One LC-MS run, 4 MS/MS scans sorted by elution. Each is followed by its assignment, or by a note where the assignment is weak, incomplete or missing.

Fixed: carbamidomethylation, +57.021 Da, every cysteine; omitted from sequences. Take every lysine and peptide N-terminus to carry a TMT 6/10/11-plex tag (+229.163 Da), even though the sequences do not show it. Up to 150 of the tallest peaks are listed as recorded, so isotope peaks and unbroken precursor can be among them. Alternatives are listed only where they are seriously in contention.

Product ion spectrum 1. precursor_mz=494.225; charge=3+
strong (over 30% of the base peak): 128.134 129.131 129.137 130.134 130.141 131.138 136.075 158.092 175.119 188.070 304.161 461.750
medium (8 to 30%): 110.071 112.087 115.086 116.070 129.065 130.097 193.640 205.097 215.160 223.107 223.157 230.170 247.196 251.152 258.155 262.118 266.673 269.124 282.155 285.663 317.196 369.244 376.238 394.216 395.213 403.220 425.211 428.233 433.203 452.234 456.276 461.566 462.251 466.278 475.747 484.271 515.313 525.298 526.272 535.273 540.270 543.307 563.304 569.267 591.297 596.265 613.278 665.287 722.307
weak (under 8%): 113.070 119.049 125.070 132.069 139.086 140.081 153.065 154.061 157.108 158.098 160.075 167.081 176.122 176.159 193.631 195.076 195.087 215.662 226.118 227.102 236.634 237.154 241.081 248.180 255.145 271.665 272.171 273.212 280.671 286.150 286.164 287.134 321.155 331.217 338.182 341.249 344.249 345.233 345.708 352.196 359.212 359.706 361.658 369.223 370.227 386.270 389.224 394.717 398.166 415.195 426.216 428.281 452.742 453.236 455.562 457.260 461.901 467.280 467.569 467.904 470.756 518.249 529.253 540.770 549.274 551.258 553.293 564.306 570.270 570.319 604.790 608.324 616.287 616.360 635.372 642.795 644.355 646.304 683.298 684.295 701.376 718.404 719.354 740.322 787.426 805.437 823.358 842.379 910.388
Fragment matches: 175.119: y1, 136.075: Imm-Y, 304.161: y2, 130.141: reporter ion, 130.134: reporter ion, 129.131: reporter ion, 128.134: reporter ion, 129.137: reporter ion, 131.138: reporter ion, 158.092: y1-NH3, 112.087: Imm-R-NH3, 722.307: y6-H3PO4, 230.170: tag ion, 394.216: b6-H3PO4 2+, 456.276: b2-NH3, 543.307: b3-NH3, 433.203: y3, 596.265: y4, 475.747: b7-H3PO4 2+, 461.566: prec-H3PO4 3+, 540.270: b8-H3PO4 2+, 193.640: b1 2+, 665.287: y5-H3PO4, 287.134: y2-NH3, 718.404: b5, 644.355: b4-NH3, 701.376: b5-NH3, 823.358: y7-H3PO4, 386.270: b1, 787.426: b6-H3PO4, 361.658: y6-H3PO4 2+, 237.154: b2 2+, 176.122: y1 isotope, 415.195: y3-H2O, 604.790: b9-H3PO4 2+, 157.108: y1-H2O, 286.150: y2-H2O, 271.665: b3-H2O 2+, 280.671: b3 2+, 359.706: b5 2+, 540.770: b8-H3PO4 2+ isotope, 461.901: prec-H3PO4 3+ isotope, 394.717: b6-H3PO4 2+ isotope, 910.388: y8-H3PO4
Proposed peptide: RSSTGS[Phospho]YEER, probability 98%
Bonds covered: 8 of 9; Residues whose order the peaks leave open: T4-G5

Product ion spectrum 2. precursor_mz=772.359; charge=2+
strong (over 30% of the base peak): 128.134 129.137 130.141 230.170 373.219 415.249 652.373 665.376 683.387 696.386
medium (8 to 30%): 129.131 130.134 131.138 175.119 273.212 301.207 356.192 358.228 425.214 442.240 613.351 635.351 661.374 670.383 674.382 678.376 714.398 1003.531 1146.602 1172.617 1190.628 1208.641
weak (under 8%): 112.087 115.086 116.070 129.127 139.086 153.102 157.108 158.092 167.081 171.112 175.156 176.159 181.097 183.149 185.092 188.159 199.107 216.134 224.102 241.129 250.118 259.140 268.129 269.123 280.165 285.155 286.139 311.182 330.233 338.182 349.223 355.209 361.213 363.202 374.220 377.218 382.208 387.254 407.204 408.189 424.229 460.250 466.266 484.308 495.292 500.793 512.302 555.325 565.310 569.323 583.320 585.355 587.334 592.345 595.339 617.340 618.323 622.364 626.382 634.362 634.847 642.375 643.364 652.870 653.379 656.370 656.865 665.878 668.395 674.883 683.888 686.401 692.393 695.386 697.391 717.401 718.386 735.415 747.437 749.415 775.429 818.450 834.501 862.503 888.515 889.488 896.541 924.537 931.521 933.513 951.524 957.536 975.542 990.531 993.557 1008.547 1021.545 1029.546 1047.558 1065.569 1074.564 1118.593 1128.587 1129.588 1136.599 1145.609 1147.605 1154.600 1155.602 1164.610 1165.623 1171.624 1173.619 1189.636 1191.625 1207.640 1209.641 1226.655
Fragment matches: 652.373: y6-H3PO4, 130.141: reporter ion, 696.386: b6-H3PO4, 128.134: reporter ion, 129.137: reporter ion, 230.170: tag ion, 415.249: b3, 373.219: y3, 130.134: reporter ion, 129.131: reporter ion, 131.138: reporter ion, 175.119: y1, 301.207: b1, 273.212: a1, 358.228: b2, 442.240: y4-H3PO4, 613.351: b5, 356.192: y3-NH3, 585.355: a5, 387.254: a3, 374.220: y3 isotope, 595.339: b5-H2O, 112.087: Imm-R-NH3, 158.092: y1-NH3, 355.209: y3-H2O, 512.302: b4, 653.379: y6-H3PO4 isotope, 181.097: internal PT-H2O, 199.107: internal PT, 259.140: y2-NH3, 171.112: internal PT-CO, 555.325: y5-H3PO4, 330.233: a2, 157.108: y1-H2O, 697.391: b6-H3PO4 isotope, 129.127: reporter ion, 484.308: a4
Proposed peptide: AGGPTT[Phospho]PLS[Phospho]PTR, probability 95%
Bonds covered: 7 of 11; Residues whose order the peaks leave open: T6-S9, P10-T11

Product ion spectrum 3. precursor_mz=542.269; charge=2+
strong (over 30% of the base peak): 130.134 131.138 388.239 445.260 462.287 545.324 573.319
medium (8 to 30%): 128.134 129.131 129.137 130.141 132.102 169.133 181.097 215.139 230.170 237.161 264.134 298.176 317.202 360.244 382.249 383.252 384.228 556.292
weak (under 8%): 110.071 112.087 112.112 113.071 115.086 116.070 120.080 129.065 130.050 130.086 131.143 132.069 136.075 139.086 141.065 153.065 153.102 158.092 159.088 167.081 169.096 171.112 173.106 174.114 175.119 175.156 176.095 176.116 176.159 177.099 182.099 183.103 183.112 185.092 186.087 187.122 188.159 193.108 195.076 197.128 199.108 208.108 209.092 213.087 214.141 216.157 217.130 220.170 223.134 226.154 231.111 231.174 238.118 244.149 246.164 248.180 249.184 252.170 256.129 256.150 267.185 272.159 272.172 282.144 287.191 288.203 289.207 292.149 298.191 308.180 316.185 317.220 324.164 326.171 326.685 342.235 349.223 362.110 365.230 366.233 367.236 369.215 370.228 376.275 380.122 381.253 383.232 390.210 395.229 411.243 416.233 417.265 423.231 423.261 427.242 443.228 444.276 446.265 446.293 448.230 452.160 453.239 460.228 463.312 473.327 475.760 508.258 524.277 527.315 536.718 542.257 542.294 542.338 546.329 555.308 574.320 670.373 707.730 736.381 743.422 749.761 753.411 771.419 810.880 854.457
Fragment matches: 573.319: b4, 445.260: b3, 545.324: a4, 131.138: reporter ion, 388.239: b2, 130.134: reporter ion, 130.141: reporter ion, 215.139: y2-H3PO4, 129.131: reporter ion, 230.170: tag ion, 129.137: reporter ion, 128.134: reporter ion, 317.202: b1, 360.244: a2, 132.102: y1, 181.097: internal PT-H2O, 556.292: b4-NH3, 289.207: a1, 417.265: a3, 171.112: internal PT-CO, 199.108: internal PT, 129.065: internal AG, 574.320: b4 isotope, 753.411: b6-H2O, 771.419: b6, 743.422: a6, 854.457: b7-H3PO4, 555.308: b4-H2O, 670.373: b5, 158.092: internal GQ-CO, 370.228: b2-H2O, 131.143: reporter ion, 546.329: a4 isotope, 186.087: internal GQ, 380.122: internal PTT[Phospho], 231.174: tag ion isotope, 446.265: b3 isotope, 362.110: internal PTT[Phospho]-H2O, 182.099: internal PT-H2O isotope, 316.185: y3-H3PO4
Proposed peptide: SAGQPTT[Phospho]L, probability 95%
Bonds covered: 7 of 7; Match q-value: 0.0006; Residues whose order the peaks leave open: none

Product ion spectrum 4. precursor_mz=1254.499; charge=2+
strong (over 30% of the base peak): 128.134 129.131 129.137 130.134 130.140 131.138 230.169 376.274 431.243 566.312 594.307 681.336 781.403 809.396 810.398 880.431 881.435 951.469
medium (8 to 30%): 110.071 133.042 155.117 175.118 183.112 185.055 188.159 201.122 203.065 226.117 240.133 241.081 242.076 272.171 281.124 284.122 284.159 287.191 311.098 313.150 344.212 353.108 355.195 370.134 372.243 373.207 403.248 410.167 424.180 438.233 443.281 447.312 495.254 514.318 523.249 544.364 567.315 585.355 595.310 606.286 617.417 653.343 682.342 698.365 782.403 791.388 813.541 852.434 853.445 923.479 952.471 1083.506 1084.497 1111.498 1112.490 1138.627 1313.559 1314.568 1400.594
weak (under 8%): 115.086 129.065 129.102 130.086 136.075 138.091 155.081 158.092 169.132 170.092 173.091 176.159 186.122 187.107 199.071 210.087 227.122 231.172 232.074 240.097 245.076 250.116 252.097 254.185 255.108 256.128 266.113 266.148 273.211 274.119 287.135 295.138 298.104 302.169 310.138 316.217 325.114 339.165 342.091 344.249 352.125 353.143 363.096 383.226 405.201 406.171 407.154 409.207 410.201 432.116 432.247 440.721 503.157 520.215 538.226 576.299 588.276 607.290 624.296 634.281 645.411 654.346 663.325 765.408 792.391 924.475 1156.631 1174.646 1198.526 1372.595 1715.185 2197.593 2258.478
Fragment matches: 130.134: reporter ion, 129.131: reporter ion, 131.138: reporter ion, 809.396: b6, 230.169: tag ion, 880.431: b7, 129.137: reporter ion, 130.140: reporter ion, 128.134: reporter ion, 951.469: b8, 594.307: b4, 681.336: b5, 810.398: b6 isotope, 881.435: b7 isotope, 781.403: a6, 431.243: b3, 566.312: a4, 952.471: b8 isotope, 1314.568: b11 isotope, 852.434: a7, 1313.559: b11, 791.388: b6-H2O, 782.403: a6 isotope, 287.191: b1, 595.310: b4 isotope, 373.207: y4-H3PO4, 682.342: b5 isotope, 133.042: Imm-C(cam), 403.248: a3, 1111.498: b9, 1083.506: a9, 653.343: a5, 567.315: a4 isotope, 344.212: b2, 1400.594: b12, 923.479: a8, 853.445: a7 isotope, 1198.526: b10, 1372.595: a12, 654.346: a5 isotope, 136.075: Imm-Y, 792.391: b6-H2O isotope, 663.325: b5-H2O, 363.096: internal CSD, 231.172: tag ion isotope, 316.217: a2, 924.475: a8 isotope, 432.247: b3 isotope, 287.135: internal SQA, 576.299: b4-H2O, 173.091: y2-H2O
Proposed peptide: GGSYSQAACSDSAQGS[Phospho]DVS[Phospho]LTA, probability 80% or GGSYSQAACSDSAQGS[Phospho]DVSLT[Phospho]A, probability 10% or GGSYSQAACSDS[Phospho]AQGSDVS[Phospho]LTA, probability 10%
The fragments leave the site open.

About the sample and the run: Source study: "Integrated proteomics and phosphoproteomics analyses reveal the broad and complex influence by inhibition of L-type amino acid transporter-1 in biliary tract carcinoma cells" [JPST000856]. Organism: Homo sapiens. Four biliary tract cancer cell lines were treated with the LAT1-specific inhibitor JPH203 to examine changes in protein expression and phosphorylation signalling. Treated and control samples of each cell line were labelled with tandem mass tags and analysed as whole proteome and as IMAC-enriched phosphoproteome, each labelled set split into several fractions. The sample: strain: KKU-100; material: biliary tract cancer cells; extract: IMAC phosphopeptide enrichment. Proteins were cut into peptides with trypsin. Spectra were acquired on Q Exactive.